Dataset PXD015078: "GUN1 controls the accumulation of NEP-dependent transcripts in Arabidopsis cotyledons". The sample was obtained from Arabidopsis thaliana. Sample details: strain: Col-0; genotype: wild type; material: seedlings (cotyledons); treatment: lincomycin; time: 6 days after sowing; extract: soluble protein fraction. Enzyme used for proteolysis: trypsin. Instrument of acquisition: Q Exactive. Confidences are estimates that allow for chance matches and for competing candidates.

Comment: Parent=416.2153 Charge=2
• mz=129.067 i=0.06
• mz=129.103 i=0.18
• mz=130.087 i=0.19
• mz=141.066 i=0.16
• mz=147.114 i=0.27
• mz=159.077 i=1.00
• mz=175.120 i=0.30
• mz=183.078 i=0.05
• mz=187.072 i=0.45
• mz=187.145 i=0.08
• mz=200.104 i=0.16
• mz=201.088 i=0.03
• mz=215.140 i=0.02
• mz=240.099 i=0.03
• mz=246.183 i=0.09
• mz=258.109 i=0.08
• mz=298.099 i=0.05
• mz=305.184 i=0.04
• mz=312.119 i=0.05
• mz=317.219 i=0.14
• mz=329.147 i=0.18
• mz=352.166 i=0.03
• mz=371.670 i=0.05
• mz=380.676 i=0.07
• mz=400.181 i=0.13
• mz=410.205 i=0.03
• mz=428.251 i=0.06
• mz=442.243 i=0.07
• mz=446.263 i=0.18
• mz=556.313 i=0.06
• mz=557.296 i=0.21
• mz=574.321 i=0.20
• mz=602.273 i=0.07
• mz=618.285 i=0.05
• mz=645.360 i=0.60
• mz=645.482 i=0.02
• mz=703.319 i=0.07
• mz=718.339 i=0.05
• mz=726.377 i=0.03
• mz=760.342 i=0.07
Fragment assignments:
147.11,y1 +K
246.18,y2 +V
317.22,y3 +A
446.26,y4 +E
574.32,y5 +Q
645.36,y6 +A
187.07,b2 +DA
258.11,b3 +A
129.10,y1-H2O
130.09,y1-NH3
428.25,y4-H2O
556.31,y5-H2O
557.30,y5-NH3
240.10,b3-H2O
159.08,a2
183.08,EA-H2O internal
200.10,AQ internal
201.09,EA internal
329.15,AQE internal
400.18,AAQE internal
Likeliest peptide: DAAQEAVK 99%
PTMs: none | Formula: C34H58N10O14 | Monoisotopic mass: 830.4134 Da | Backbone bonds with an ion: 6 of 7 | Order taken from the database: D1-A2